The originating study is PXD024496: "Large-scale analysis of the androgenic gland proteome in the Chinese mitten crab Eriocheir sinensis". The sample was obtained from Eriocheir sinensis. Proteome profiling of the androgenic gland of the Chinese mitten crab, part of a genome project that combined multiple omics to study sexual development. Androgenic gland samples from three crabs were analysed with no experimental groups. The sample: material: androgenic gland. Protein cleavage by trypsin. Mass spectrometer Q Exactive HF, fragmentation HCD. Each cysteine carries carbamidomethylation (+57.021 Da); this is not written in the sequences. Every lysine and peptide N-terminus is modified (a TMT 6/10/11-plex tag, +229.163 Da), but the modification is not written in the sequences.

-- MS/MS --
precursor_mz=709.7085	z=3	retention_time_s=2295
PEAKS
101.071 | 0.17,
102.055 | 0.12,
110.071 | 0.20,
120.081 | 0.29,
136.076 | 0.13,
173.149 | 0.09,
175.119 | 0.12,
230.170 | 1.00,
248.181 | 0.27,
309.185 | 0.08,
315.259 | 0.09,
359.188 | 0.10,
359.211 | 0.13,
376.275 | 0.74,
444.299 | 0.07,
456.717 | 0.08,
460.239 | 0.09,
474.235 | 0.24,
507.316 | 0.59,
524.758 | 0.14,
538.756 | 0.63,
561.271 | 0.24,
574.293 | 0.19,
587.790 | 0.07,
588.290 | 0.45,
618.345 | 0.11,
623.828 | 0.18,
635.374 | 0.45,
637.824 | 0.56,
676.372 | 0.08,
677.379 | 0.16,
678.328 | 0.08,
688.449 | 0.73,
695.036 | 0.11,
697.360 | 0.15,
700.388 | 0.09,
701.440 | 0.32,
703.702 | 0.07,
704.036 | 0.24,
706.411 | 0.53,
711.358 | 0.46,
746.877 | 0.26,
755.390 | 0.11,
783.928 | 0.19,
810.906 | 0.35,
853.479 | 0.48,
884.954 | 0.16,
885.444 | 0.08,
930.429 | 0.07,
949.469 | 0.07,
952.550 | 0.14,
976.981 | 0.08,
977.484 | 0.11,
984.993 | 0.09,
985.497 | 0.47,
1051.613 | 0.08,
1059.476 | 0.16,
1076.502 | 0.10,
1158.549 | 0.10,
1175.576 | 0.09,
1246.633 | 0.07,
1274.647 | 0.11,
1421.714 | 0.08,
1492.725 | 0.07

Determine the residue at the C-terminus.
K = lysine.

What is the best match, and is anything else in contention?
1. ESN[+0.9840]RTEEVVFAQMK [near certain, 98%]

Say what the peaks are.
y1	376.275
y2	507.316
y3	635.374
y4	706.411
y5	853.479
y6	952.550
y7	1051.613
y11++	783.928
y13++	884.954
b1	359.211
b3	561.271
b4++	359.188
b6++	474.235
b7	1076.502
b7++	538.756
b8	1175.576
b8++	588.290
b9	1274.647
b9++	637.824
b10	1421.714
b10++	711.358
b11++	746.877
b12++	810.906
y3-NH3	618.345
y10-NH3++	697.360
b6-NH3	930.429
b7-NH3	1059.476
b8-NH3	1158.549
precursor-H2O+++	703.702
precursor-NH3+++	704.036
Imm-Q	101.071
Imm-E	102.055
Imm-F	120.081
intact tag	230.170

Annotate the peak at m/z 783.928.
The ion y11++ gives the peak at m/z 783.928; it corresponds to the last 11 residues (RTEEVVFAQMK), charge 2+.

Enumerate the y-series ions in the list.
y1, y2, y3, y4, y5, y6, y7, y11 and y13.